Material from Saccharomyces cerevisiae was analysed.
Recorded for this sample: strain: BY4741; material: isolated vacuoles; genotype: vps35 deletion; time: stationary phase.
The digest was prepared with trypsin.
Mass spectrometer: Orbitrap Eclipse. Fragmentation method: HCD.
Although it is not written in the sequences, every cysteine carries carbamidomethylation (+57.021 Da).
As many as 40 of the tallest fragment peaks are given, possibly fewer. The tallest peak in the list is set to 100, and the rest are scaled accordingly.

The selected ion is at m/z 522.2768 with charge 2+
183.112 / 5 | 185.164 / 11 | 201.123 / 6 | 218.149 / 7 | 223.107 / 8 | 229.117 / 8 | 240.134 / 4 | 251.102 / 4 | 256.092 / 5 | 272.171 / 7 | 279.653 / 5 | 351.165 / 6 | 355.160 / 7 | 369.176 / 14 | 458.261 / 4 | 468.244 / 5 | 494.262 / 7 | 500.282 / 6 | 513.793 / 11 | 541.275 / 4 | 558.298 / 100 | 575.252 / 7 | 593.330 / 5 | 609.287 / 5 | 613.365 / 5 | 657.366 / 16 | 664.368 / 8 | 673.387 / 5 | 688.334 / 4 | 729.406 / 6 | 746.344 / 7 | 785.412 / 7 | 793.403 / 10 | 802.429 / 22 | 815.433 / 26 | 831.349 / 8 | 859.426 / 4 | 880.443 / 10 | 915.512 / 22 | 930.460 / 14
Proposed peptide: LDGTVPSAQR
Probability correct: 0.90
Next best: none
Calculated monoisotopic mass: 1042.5407 Da
Precursor mass error: -1.6 ppm
Backbone bonds with an ion: 4 of 9
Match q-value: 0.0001
Observed mass: 1042.539 Da
Order not shown by the fragments: G3-T4, P6-R10
Fragment matches: 201.123 -> a2, 229.117 -> b2, 279.653 -> y5(2+), 369.176 -> b4-H2O, 468.244 -> b5-H2O, 541.275 -> y5-NH3, 558.298 -> y5, 657.366 -> y6, 815.433 -> y8, 930.460 -> y9